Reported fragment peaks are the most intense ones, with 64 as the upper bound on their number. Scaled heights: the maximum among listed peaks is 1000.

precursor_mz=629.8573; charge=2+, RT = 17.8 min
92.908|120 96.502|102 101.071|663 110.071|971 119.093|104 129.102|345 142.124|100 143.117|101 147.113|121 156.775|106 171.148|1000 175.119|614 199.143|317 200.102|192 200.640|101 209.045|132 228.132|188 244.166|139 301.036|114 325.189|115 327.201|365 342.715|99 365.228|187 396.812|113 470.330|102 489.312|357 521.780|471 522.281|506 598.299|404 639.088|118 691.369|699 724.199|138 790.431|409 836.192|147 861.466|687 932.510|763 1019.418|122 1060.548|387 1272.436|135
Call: VVQAAVSDSVKR (very strong)
Error: -3.2 ppm
Share of listed intensity explained: 61%
Backbone bonds with an ion: 7 of 11
Measured neutral mass: 1257.700 Da
Stretches of unproven order: S7-D8, S9-K11
Ion assignments:
171.148  a2
932.510  y9
691.369  y6
861.466  y8
101.071  imm. Q
175.119  y1
522.281  y10-H2O²⁺ iso1
521.780  y10-H2O²⁺
790.431  y7
327.201  b3
489.312  y4
199.143  b2
200.102  int. QA
228.132  int. VQ

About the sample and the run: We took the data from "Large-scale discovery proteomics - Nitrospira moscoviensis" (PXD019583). The sample material stems from Nitrospira moscoviensis. Recorded for this sample: run type: fraction series; strain: M-1; genome: NZ_CP011801.1; material: cells; medium: NOB mineral salts medium with nitrite; setting: membrane bioreactor, steady state; extract: soluble protein fraction, high pH reversed-phase fractionated; fraction: high pH fraction 3. The proteins were cleaved with trypsin. Which instrument? Q Exactive.